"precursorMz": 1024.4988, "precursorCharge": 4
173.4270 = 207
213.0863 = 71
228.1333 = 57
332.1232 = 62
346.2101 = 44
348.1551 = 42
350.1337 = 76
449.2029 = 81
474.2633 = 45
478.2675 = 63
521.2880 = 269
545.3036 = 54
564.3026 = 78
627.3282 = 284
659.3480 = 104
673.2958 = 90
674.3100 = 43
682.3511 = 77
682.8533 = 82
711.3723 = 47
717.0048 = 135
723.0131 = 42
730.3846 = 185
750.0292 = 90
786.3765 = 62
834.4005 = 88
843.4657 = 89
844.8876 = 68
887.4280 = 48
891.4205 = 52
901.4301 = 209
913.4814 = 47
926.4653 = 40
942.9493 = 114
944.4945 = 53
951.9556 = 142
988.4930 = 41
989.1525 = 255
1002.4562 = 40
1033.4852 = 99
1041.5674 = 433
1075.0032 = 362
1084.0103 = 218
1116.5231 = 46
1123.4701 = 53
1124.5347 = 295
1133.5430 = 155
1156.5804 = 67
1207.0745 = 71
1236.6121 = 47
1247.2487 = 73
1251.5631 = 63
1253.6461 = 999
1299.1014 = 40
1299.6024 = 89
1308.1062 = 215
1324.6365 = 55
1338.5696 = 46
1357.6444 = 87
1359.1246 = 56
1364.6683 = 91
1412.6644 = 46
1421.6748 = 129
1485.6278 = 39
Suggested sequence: N(+0.98)GYTHVITDRLNDMGLTYTVFSDVQPDPTLANAQAGAK
Estimated probability: 0.80
Next best: another sequence or form [0.20]
Peaks accounted for: 213.0863 -> internal-PD | 228.1333 -> internal-LN | 332.1232 -> internal-FSD-18 | 346.2101 -> y(4) | 350.1337 -> internal-FSD | 449.2029 -> internal-VFSD | 474.2633 -> y(5) | 521.2880 -> y(11)^2+ | 545.3036 -> y(6) | 627.3282 -> y(13)^2+ | 659.3480 -> y(7) | 673.2958 -> b(6) | 682.3511 -> y(14)-18^2+ | 682.8533 -> y(14)-18^2+ iso1 | 723.0131 -> b(19)^3+ | 730.3846 -> y(8) | 786.3765 -> b(7) | 843.4657 -> y(9) | 844.8876 -> b(15)^2+ | 887.4280 -> b(8) | 901.4301 -> b(16)^2+ | 942.9493 -> b(17)-18^2+ | 951.9556 -> b(17)^2+ | 1002.4562 -> b(9) | 1033.4852 -> b(18)^2+ | 1041.5674 -> y(11) | 1075.0032 -> b(19)-18^2+ | 1084.0103 -> b(19)^2+ | 1124.5347 -> b(20)-18^2+ | 1133.5430 -> b(20)^2+ | 1207.0745 -> b(21)^2+ | 1236.6121 -> y(13)-17 | 1253.6461 -> y(13) | 1299.1014 -> b(23)-18^2+ | 1299.6024 -> b(23)-17^2+ | 1308.1062 -> b(23)^2+ | 1357.6444 -> b(24)^2+ | 1364.6683 -> y(14)-17 | 1412.6644 -> y(27)^2+ | 1421.6748 -> b(25)^2+

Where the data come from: Anaerobic cultures treated 4 h with 50 µM urolithin M6 or DMSO; cells pelleted, PBS-washed, sonicated in Tris/NaCl lysis buffer with protease inhibitors; soluble proteins analysed by untargeted LC-MS/MS on an Orbitrap Fusion. Enzyme: trypsin. Run on Orbitrap Fusion.